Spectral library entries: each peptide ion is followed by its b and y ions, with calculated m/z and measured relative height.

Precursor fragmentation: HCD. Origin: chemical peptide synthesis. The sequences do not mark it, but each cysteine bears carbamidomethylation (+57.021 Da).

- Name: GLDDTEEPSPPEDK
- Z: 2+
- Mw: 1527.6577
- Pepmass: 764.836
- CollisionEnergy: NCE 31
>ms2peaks
147.113 2 y_1
171.113 17 b_2
262.140 7 y_2
286.140 8 b_3
385.190 1 y_7^2+
391.182 2 y_3
401.167 5 b_4
488.235 17 y_4
502.214 7 b_5
585.288 100 y_5
631.257 4 b_6
672.320 10 y_6
760.300 3 b_7
769.373 69 y_7
898.415 15 y_8
944.384 2 b_9
1027.458 15 y_9
1128.505 11 y_10
1243.532 7 y_11
1358.559 10 y_12
//

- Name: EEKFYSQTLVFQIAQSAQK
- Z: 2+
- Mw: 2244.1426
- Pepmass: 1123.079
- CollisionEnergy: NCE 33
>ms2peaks
147.113 8 y_1
259.092 7 b_2
275.171 18 y_2
346.208 23 y_3
387.187 20 b_3
433.241 53 y_4
534.256 70 b_4
561.299 37 y_5
632.336 92 y_6
697.319 35 b_5
745.420 44 y_7
784.351 12 b_6
856.454 17 y_15^2+
873.479 32 y_8
912.410 13 b_7
950.478 2 b_16^2+
994.036 20 y_17^2+
1013.457 7 b_8
1020.547 100 y_9
1058.557 11 y_18^2+
1119.616 53 y_10
1126.542 10 b_9
1225.610 14 b_10
1232.700 36 y_11
1333.747 33 y_12
1372.678 6 b_11
1461.806 13 y_13
1500.737 3 b_12
1548.838 25 y_14
1711.901 7 y_15
1858.970 2 y_16
//

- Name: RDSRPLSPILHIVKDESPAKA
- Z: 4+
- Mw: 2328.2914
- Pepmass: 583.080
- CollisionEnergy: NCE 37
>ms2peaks
218.150 20 y_2
258.138 3 b_4^2+
272.135 18 b_2
386.240 9 y_4
406.722 9 b_7^2+
424.911 20 b_11^3+
455.249 3 b_8^2+
462.605 6 b_12^3+
473.272 4 y_5
511.791 42 b_9^2+
515.268 3 b_4
568.333 100 b_10^2+
576.669 5 b_15^3+
602.314 2 y_6
619.683 3 b_16^3+
636.862 70 b_11^2+
693.404 15 b_12^2+
717.341 2 y_7
742.938 9 b_13^2+
845.436 4 y_8
864.499 3 b_15^2+
909.490 2 b_8
944.505 5 y_9
1135.658 4 b_10
//

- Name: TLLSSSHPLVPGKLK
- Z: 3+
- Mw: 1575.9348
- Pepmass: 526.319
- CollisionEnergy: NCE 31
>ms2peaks
147.113 5 y_1
215.139 48 b_2
260.197 8 y_2
271.687 1 y_5^2+
328.223 3 b_3
426.289 3 y_8^2+
494.819 5 y_9^2+
538.335 3 y_10^2+
542.366 29 y_5
581.851 8 y_11^2+
625.367 44 y_12^2+
641.434 4 y_6
681.909 100 y_13^2+
738.451 4 y_14^2+
754.519 1 y_7
851.571 28 y_8
//

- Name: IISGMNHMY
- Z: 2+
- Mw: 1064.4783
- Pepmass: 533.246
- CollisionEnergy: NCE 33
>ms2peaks
182.081 7 y_1
227.175 29 b_2
313.122 3 y_2
314.207 2 b_3
450.181 26 y_3
564.224 11 y_4
752.285 12 y_6
839.317 100 y_7
952.402 13 y_8
//

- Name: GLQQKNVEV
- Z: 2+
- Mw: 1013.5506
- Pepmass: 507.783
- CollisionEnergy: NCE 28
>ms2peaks
118.086 62 y_1
171.113 50 b_2
247.129 22 y_2
299.171 22 b_3
335.188 13 b_6^2+
384.722 9 b_7^2+
427.230 14 b_4
555.325 10 b_5
588.335 22 y_5
669.368 58 b_6
716.394 40 y_6
768.436 100 b_7
844.452 28 y_7
897.479 64 b_8
//

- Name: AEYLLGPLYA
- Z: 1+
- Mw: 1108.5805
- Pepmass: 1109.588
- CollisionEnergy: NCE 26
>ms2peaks
201.087 7 b_2
253.118 30 y_2
364.150 56 b_3
366.202 5 y_3
463.255 100 y_4
477.234 59 b_4
520.277 76 y_5
590.318 24 b_5
633.361 31 y_6
647.340 29 b_6
744.393 19 b_7
746.445 9 y_7
857.477 30 b_8
909.508 4 y_8
1020.540 18 b_9
//

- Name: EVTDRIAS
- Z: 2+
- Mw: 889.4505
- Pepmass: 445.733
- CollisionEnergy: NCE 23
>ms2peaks
106.050 27 y_1
177.087 19 y_2
229.118 17 b_2
331.677 20 y_6^2+
357.693 1 b_6^2+
381.211 2 y_7^2+
393.211 3 b_7^2+
446.272 24 y_4
561.299 17 y_5
601.294 2 b_5
662.347 100 y_6
714.378 6 b_6
761.415 2 y_7
785.415 6 b_7
//